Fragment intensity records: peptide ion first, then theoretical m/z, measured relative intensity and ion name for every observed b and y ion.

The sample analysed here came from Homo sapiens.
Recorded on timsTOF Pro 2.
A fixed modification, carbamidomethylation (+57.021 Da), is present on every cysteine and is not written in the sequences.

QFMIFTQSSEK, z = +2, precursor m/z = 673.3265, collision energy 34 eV
- mz[276.134]=40 b2
- mz[363.187]=52 y3
- mz[407.175]=34 b3
- mz[450.219]=30 y4
- mz[520.259]=47 b4
- mz[578.278]=68 y5
- mz[679.326]=36 y6
- mz[826.394]=100 y7
- mz[939.478]=54 y8
- mz[1070.498]=18 b9
- mz[1070.519]=26 y9
- mz[1217.587]=28 y10

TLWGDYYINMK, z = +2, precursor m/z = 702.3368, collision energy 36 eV
- mz[392.196]=51 y3
- mz[458.240]=76 b4
- mz[505.280]=77 y4
- mz[668.344]=30 y5
- mz[831.407]=27 y6
- mz[899.393]=69 b7
- mz[946.434]=62 y7
- mz[1003.455]=100 y8
- mz[1189.535]=65 y9

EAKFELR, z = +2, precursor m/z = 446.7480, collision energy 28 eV
- mz[288.203]=37 y2
- mz[417.246]=45 y3
- mz[476.250]=62 b4
- mz[564.314]=45 y4
- mz[692.409]=100 y5
- mz[763.446]=21 y6

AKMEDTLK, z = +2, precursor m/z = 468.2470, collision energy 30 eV
- mz[260.197]=73 y2
- mz[361.245]=65 y3
- mz[460.222]=53 b4
- mz[476.271]=18 y4
- mz[605.314]=44 y5
- mz[736.355]=100 y6

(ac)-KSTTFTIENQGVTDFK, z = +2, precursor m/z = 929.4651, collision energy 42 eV
- mz[258.145]=33 b2
- mz[294.181]=97 y2
- mz[609.324]=30 y5
- mz[666.346]=57 y6
- mz[708.356]=100 b6
- mz[821.440]=14 b7
- mz[950.483]=42 b8
- mz[1037.490]=93 y9
- mz[1150.574]=56 y10
- mz[1251.622]=43 y11

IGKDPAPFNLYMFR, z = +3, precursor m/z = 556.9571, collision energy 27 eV
- mz[322.187]=37 y2
- mz[340.192]=81 b7^2+
- mz[453.228]=88 y3
- mz[511.287]=19 b5
- mz[544.273]=19 y8^2+
- mz[582.325]=100 b6
- mz[616.291]=78 y4
- mz[729.375]=53 y5
- mz[826.446]=37 b8
- mz[843.418]=49 y6
- mz[990.487]=19 y7
- mz[1087.539]=17 y8

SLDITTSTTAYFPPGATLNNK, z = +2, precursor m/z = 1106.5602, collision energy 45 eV
- mz[375.199]=100 y3
- mz[589.330]=57 y5
- mz[814.442]=66 y8
- mz[911.495]=70 y9
- mz[1058.563]=30 y10
- mz[1301.626]=12 b12
- mz[1581.791]=13 y15

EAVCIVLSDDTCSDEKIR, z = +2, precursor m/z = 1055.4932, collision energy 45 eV
- mz[416.298]=31 y3
- mz[460.186]=98 b4
- mz[545.341]=58 y4
- mz[573.270]=100 b5
- mz[672.339]=30 b6
- mz[785.423]=85 b7
- mz[907.430]=16 y7
- mz[1008.478]=30 y8
- mz[1102.509]=96 b10
- mz[1123.505]=33 y9
- mz[1238.532]=48 y10
- mz[1325.564]=61 y11
- mz[1438.648]=16 y12
- mz[1537.716]=97 y13

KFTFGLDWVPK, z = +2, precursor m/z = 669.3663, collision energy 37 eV
- mz[244.166]=100 y2
- mz[276.171]=37 b2
- mz[377.218]=9 b3
- mz[524.287]=11 b4
- mz[529.313]=51 y4
- mz[644.340]=9 y5
- mz[809.419]=86 b7
- mz[814.446]=12 y7
- mz[961.514]=9 y8
- mz[995.499]=11 b8
- mz[1062.562]=39 y9
- mz[1094.567]=54 b9
- mz[1191.620]=33 b10
- mz[1209.630]=10 y10

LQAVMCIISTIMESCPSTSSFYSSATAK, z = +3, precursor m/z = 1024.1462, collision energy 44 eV
- mz[242.150]=32 b2
- mz[412.255]=100 b4
- mz[477.267]=41 y5
- mz[564.299]=53 y6
- mz[575.275]=80 y11^2+
- mz[667.317]=78 y13^2+
- mz[727.362]=70 y7
- mz[747.332]=35 y14^2+
- mz[961.463]=38 y9
- mz[1048.495]=15 y10
- mz[1149.542]=76 y11
- mz[1333.627]=100 y13
- mz[1493.658]=61 y14

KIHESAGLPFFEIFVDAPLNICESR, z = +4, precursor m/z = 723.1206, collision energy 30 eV
- mz[262.151]=7 y2
- mz[389.679]=67 y6^2+
- mz[391.194]=18 y3
- mz[418.735]=33 b8^2+
- mz[467.261]=39 b9^2+
- mz[494.748]=100 y8^2+
- mz[530.266]=33 y9^2+
- mz[540.795]=23 b10^2+
- mz[551.224]=45 y4
- mz[614.330]=36 b11^2+
- mz[664.308]=35 y5
- mz[678.851]=79 b12^2+
- mz[710.848]=42 y12^2+
- mz[723.378]=34 b7
- mz[735.393]=58 b13^2+
- mz[778.351]=42 y6
- mz[808.927]=7 b14^2+
- mz[836.462]=28 b8
- mz[891.435]=8 y7
- mz[915.975]=38 b16^2+
- mz[951.493]=7 b17^2+
- mz[988.488]=75 y8
- mz[1056.562]=52 b19^2+
- mz[1059.525]=24 y9
- mz[1080.584]=34 b10
- mz[1113.583]=21 b20^2+
- mz[1174.552]=27 y10
- mz[1227.652]=9 b11
- mz[1356.695]=19 b12
- mz[1469.779]=32 b13